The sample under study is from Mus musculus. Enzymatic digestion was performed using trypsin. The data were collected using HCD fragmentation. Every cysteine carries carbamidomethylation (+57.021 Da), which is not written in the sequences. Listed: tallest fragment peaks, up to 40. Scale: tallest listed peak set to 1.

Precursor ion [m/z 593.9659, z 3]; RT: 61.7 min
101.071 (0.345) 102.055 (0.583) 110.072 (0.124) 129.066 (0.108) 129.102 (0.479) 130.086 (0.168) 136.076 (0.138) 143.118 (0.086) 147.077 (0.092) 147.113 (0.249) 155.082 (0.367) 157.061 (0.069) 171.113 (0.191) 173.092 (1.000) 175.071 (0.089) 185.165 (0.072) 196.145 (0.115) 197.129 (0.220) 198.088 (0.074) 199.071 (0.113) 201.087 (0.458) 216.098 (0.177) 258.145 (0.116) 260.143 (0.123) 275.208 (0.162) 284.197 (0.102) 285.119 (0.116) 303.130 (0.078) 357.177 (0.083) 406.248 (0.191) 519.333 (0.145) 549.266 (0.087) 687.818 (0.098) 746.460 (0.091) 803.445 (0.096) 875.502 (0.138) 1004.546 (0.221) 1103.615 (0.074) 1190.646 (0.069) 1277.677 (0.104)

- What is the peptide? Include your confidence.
  #1 AESSQSSVEENLLMKK 99%

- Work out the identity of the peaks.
  Imm-Q 101.071, Imm-E 102.055, y1-H2O 129.102, y1-NH3 130.086, int. SS-CO 147.077, y1 147.113, int. SS-H2O 157.061, a2 173.092, int. SS 175.071, int. SQ-H2O 198.088, b2 201.087, int. SQ 216.098, int. MK 260.143, y2 275.208, int. SSQ-H2O 285.119, int. SSQ 303.130, int. ENL 357.177, y3 406.248, y4 519.333, y6 746.460, y7 875.502, y8 1004.546, y9 1103.615, y10 1190.646, y11 1277.677

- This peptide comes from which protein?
  Unconventional myosin-Vb (Myo5b, P21271), residues 1045 to 1060.

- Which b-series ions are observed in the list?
  b2.